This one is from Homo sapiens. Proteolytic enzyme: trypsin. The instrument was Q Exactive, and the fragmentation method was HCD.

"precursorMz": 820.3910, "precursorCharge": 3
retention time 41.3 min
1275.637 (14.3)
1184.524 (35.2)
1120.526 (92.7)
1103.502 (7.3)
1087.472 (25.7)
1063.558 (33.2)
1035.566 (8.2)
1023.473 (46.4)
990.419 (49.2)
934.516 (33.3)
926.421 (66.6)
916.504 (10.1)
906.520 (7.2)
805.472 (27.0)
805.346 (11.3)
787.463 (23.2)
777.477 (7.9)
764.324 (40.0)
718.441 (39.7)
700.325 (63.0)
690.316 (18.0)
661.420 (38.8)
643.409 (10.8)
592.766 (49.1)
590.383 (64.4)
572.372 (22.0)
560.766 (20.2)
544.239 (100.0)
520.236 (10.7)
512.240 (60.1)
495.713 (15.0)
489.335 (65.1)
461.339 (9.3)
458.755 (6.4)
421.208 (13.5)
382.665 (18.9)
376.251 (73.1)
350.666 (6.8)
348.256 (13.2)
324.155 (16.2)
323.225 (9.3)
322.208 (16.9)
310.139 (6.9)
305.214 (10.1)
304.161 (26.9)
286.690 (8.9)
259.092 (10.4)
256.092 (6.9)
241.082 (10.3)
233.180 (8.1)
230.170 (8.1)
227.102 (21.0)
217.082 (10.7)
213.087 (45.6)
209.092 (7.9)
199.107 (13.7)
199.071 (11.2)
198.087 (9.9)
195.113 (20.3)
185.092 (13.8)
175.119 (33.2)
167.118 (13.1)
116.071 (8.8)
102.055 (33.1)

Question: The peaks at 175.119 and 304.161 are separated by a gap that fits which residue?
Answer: The step is 129.042; glutamate (E) has residue mass 129.043 and matches it.

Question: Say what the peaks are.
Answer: 102.055 is imm(E), 167.118 is internal PP-CO, 175.119 is y1, 185.092 is internal PD-CO, 195.113 is internal PP, 199.071 is internal SE-H2O, 199.107 is internal EP-CO, 209.092 is internal EP-H2O, 213.087 is internal PD, 217.082 is internal SE, 227.102 is internal EP, 241.082 is internal EE-H2O, 259.092 is internal EE, 304.161 is y2, 305.214 is cleaved tag, 310.139 is internal PDP, 324.155 is internal PPE, 348.256 is a1, 350.666 is y6-CH4SO++, 376.251 is b1, 382.665 is y6++, 421.208 is internal PPPE, 461.339 is a2, 489.335 is b2, 495.713 is y8++, 512.240 is y9-CH4SO++, 520.236 is y4, 544.239 is y9++, 560.766 is y10-CH4SO++, 572.372 is b3-H2O, 590.383 is b3, 592.766 is y10++, 643.409 is b4-H2O, 661.420 is b4, 700.325 is y6-CH4SO, 718.441 is b5, 764.324 is y6, 777.477 is a6, 787.463 is b6-H2O, 805.472 is b6, 906.520 is a7, 916.504 is b7-H2O, 926.421 is y8-CH4SO, 934.516 is b7, 990.419 is y8, 1023.473 is y9-CH4SO, 1035.566 is a8, 1063.558 is b8, 1087.472 is y9, 1120.526 is y10-CH4SO, 1184.524 is y10, 1275.637 is b10

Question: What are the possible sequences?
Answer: [TMTpro]-AITAGSEEPDPPPEPM[Oxidation]SEER (confidence 0.98)

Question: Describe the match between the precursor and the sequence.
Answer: The error is +0.7 ppm, given a calculated m/z of 820.3904.

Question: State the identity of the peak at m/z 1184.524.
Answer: The ion observed at m/z 1184.524 is y10. It represents the last 10 residues (PPPEPMSEER), charge 1+.

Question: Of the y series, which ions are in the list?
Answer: y1, y2, y4, y6, y8, y9 and y10.

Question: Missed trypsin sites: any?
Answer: No site was missed.